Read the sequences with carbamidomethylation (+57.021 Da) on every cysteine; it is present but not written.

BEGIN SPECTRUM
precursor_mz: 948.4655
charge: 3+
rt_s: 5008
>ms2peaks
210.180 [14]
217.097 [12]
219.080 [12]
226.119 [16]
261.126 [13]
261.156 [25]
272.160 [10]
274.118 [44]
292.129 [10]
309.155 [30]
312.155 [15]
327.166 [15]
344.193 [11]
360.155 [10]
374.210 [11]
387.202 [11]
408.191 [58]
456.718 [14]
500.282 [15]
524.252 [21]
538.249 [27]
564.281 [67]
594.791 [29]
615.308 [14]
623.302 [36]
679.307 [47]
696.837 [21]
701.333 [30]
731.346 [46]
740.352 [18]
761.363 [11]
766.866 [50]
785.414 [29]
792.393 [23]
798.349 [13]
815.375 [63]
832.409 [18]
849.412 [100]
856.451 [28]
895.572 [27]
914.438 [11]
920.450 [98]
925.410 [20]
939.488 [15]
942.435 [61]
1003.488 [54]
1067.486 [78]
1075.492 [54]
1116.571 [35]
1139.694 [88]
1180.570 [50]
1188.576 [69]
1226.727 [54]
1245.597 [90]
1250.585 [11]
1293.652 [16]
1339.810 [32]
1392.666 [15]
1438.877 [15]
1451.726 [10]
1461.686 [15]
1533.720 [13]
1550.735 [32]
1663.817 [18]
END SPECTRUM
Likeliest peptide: PFDPLMNPYLGFSALLM[Oxidation]AGLDGVM[Oxidation]NK
Confidence: 60%
Runners-up: FPDPLMNPYLGFSALLM[Oxidation]AGLDGVM[Oxidation]NK [10%]
What each peak is (best match): 849.412 (y8+), 920.450 (y9+), 1245.597 (b11+), 1067.486 (y10+), 1188.576 (b10+), 564.281 (y5+), 815.375 (b7+), 408.191 (y3+), 1003.488 (y10-CH4SO+), 1075.492 (b9+), 1180.570 (y11+), 679.307 (y6+), 274.118 (int GFS-H2O), 1116.571 (y11-CH4SO+), 1550.735 (b14+), 701.333 (b6+), 785.414 (y8-CH4SO+), 856.451 (y9-CH4SO+), 261.156 (y2+), 792.393 (y7+), 1663.817 (b15+), 1293.652 (y12+), 1392.666 (b12+), 500.282 (y5-CH4SO+), 1461.686 (b13-H2O+), 615.308 (y6-CH4SO+), 798.349 (b7-NH3+), 261.126 (int LM[Oxidation]), 1533.720 (b14-NH3+), 219.080 (int M[Oxidation]A), 344.193 (y3-CH4SO+), 374.210 (int PYL), 360.155 (b3+), 292.129 (int GFS), 272.160 (int SAL), 1451.726 (y14+)

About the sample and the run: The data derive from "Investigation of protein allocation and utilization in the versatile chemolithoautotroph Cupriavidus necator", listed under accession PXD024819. Sample: Cupriavidus necator H16. Sample details: strain: H16 (DSM 428); genome: GCA_000009285.2; material: whole cells; setting: chemostat steady state; medium: minimal medium, ammonium limitation (fructose carbon source); dilution rate: 0.25 per hour. Proteins were cut into peptides with trypsin. Instrument and fragmentation method: Q Exactive HF, HCD.